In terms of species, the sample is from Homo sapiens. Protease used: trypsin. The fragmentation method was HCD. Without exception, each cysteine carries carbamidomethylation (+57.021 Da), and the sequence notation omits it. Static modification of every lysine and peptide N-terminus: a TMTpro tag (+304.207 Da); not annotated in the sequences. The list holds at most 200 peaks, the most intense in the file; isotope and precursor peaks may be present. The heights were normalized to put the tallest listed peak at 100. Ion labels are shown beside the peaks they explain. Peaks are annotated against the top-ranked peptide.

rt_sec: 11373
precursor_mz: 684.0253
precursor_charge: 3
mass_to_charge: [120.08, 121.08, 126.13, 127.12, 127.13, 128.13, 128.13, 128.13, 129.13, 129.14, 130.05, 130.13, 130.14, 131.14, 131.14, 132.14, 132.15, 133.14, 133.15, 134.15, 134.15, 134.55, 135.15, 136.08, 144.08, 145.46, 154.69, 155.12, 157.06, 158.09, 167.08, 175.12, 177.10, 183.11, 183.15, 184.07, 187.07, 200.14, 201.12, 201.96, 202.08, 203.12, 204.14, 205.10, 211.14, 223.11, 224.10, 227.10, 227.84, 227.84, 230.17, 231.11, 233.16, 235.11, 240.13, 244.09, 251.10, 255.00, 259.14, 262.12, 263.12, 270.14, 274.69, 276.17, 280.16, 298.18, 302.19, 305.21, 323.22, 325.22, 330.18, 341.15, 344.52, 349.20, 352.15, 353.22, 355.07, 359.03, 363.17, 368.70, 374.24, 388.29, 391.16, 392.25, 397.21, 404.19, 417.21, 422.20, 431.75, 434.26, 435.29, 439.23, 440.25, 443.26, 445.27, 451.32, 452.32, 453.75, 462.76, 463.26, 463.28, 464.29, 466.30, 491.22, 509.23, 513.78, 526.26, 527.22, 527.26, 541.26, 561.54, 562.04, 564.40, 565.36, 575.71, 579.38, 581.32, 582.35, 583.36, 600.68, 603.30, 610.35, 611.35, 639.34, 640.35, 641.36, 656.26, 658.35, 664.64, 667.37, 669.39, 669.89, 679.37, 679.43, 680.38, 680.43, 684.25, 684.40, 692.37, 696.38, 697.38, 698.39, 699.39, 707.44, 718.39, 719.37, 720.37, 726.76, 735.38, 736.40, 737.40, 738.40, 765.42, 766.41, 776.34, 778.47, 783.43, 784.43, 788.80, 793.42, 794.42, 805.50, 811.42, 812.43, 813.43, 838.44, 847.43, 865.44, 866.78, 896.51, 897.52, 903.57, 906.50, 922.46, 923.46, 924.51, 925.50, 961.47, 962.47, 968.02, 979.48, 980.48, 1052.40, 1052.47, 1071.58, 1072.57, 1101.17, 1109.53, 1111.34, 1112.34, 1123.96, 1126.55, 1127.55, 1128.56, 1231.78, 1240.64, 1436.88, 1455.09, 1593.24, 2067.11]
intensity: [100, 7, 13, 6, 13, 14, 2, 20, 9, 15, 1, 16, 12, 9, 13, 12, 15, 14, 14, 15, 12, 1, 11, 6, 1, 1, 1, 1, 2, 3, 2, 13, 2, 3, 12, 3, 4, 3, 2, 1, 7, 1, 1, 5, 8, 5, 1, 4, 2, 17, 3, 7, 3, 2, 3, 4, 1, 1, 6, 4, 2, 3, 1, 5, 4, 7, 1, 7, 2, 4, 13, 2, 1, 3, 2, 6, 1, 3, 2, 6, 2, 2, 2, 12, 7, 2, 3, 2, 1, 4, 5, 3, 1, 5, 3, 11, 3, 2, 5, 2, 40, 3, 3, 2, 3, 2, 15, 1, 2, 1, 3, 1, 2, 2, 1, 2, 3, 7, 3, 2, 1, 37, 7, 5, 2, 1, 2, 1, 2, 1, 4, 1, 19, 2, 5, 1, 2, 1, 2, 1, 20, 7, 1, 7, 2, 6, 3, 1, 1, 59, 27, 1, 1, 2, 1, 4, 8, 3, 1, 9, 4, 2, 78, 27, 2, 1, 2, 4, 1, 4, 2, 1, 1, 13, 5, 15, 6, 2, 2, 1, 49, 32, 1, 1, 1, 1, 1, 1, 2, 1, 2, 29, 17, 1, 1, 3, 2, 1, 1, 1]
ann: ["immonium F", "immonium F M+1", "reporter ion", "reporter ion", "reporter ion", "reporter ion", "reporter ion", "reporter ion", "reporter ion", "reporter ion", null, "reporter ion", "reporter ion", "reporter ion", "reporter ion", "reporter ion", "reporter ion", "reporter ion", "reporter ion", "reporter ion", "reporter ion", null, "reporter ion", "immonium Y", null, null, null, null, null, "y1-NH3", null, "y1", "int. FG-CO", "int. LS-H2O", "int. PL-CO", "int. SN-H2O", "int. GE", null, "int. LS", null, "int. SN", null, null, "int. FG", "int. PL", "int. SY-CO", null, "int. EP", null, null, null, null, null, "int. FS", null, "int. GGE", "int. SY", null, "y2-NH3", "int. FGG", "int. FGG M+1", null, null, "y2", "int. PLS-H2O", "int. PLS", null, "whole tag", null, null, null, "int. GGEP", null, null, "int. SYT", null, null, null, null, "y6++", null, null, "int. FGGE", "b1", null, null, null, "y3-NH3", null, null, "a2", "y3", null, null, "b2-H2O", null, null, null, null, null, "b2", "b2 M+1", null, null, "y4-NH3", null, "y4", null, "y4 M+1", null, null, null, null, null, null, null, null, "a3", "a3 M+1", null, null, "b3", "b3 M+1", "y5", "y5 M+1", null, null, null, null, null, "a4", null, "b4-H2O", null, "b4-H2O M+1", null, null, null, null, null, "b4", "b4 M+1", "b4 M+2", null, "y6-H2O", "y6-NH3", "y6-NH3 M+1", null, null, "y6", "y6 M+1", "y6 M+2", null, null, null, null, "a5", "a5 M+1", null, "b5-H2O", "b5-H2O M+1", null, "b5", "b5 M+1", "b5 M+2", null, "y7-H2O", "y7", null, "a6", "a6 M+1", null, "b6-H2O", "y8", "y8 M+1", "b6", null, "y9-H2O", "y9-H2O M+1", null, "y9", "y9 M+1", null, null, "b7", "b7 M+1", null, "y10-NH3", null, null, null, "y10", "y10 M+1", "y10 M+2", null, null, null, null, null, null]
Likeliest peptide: SAFSNLFGGEPLSYTR
Certainty: 99%
Alternatives: none
Modified residues: only the fixed ones | Chemical formula: C87[13C]7H141N21[15N]2O28 | Calculated monoisotopic mass: 2049.0492 Da | Error: +2.4 ppm | Intensity explained: 82% | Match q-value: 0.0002 | Protein match: Transferrin receptor protein 1 (TFRC, P02786) | Residues: 7-22 | Observed mass: 2049.054 Da | Residues the ladder does not order: none